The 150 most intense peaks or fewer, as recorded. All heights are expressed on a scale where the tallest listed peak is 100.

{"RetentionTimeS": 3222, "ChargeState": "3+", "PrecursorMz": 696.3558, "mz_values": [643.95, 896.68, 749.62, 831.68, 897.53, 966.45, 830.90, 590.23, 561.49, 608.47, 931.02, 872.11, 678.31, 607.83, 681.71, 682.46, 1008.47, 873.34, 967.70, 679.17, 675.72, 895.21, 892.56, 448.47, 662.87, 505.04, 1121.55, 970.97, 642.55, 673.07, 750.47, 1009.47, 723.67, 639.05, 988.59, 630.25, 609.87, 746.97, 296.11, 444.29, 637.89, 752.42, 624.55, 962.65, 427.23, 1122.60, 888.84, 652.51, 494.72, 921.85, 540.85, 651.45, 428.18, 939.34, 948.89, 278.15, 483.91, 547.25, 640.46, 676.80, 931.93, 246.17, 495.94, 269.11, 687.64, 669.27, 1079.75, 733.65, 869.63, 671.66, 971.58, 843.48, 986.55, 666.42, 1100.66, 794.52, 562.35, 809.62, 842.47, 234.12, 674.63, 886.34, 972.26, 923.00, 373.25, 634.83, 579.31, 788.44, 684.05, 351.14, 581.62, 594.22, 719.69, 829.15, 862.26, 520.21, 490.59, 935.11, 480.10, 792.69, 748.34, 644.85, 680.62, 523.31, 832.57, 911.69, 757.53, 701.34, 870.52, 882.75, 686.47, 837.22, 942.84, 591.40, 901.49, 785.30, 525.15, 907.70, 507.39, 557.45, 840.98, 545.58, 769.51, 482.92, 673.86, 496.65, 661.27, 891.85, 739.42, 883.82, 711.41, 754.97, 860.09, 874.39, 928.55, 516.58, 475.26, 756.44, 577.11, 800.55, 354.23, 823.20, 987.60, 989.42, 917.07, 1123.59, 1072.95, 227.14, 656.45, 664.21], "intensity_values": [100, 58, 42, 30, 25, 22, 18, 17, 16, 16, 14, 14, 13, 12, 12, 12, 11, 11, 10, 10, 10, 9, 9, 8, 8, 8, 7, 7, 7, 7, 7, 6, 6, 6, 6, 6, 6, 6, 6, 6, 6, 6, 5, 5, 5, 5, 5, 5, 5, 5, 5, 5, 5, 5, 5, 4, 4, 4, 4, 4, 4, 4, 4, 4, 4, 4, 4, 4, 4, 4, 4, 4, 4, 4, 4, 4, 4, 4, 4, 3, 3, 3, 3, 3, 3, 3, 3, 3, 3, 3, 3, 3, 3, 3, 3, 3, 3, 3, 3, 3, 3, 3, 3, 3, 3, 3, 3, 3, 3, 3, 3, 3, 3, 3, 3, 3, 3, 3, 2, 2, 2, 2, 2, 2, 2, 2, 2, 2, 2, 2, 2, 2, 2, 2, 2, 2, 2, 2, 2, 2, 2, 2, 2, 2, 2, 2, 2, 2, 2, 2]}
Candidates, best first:
- TGHMYPADILPLNPEAVVK with a sodium ion in place of a proton (+21.982 Da); the site is not settled (90%)
Taxon: Trypanosoma brucei; Observed mass: 2086.046 Da
Fragment assignments: y2 at 246.17, b3 at 296.11, b8²⁺ at 448.47, b10²⁺ at 561.49, b5 at 590.23, b5 13C at 591.40, y17³⁺ at 643.95, y18³⁺ at 662.87, y14²⁺ at 749.62, y7 at 756.44, y15²⁺ at 830.90, b16²⁺ at 872.11, b8 at 895.21, y16²⁺ at 896.68, y9 at 966.45, b9 at 1008.47, b9 13C at 1009.47, b10 at 1121.55, b10 13C at 1122.60

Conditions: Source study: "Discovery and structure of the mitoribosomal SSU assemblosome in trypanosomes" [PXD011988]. Sample source (organism): Trypanosoma brucei brucei TREU927. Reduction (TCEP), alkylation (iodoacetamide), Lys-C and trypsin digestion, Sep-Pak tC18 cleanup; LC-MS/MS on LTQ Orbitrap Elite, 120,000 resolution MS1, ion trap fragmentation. Recorded for this sample: strain: TREU927; material: affinity-purified mitoribosomal small subunit assembly intermediate. The proteins underwent trypsin digestion. MS used: LTQ Orbitrap Elite. Fragment masses are of low resolution, good to about 0.5 m/z.